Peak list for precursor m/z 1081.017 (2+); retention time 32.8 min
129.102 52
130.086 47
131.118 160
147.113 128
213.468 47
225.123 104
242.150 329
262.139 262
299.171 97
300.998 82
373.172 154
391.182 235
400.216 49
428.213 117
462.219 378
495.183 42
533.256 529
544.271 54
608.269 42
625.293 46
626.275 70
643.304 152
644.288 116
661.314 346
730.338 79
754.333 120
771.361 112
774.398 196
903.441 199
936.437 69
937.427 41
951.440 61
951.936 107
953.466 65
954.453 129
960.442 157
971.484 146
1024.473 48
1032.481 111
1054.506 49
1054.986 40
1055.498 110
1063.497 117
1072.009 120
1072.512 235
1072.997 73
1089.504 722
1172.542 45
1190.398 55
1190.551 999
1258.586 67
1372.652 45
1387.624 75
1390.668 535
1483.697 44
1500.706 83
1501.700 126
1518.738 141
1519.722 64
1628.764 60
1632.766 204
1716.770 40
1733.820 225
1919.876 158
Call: LQGETNQK[Lactyl]TGEELQAAEDK
Certainty: highly likely
Elemental formula: C88H145N25O38; Calculated monoisotopic mass: 2160.0182 Da; Intensity explained: 90%; Stretches of unproven order: none
Labelled peaks:
129.102 → y1-H2O
130.086 → y1-NH3
147.113 → y1
225.123 → b2-NH3
242.150 → b2
262.139 → y2
299.171 → b3
373.172 → y3-H2O
391.182 → y3
400.216 → a4
428.213 → b4
462.219 → y4
533.256 → y5
544.271 → int TNQK[Lactyl]
625.293 → b6-H2O
626.275 → b6-NH3
643.304 → b6
644.288 → y6-NH3
661.314 → y6
754.333 → b7-NH3
771.361 → b7
774.398 → y7
903.441 → y8
951.440 → y17-H2O++
951.936 → y17-NH3++
953.466 → b8-H2O
954.453 → b8-NH3
960.442 → y17++
971.484 → b8
1024.473 → y18++
1032.481 → y9
1054.506 → b9-H2O
1055.498 → b9-NH3
1072.009 → precursor-H2O++
1072.512 → precursor-H2O++ 13C
1089.504 → y10
1172.542 → y11-H2O
1190.551 → y11
1258.586 → b11
1372.652 → y12-H2O
1387.624 → b12
1390.668 → y12
1483.697 → b13-NH3
1500.706 → b13
1501.700 → y13-NH3
1518.738 → y13
1628.764 → b14
1632.766 → y14
1733.820 → y15
1919.876 → y17

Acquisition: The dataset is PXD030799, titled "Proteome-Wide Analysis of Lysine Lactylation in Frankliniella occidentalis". The sample under study is from Frankliniella sp. BIOUG14947-G11. Cleaved with trypsin. Spectra were recorded on Q Exactive HF using HCD fragmentation.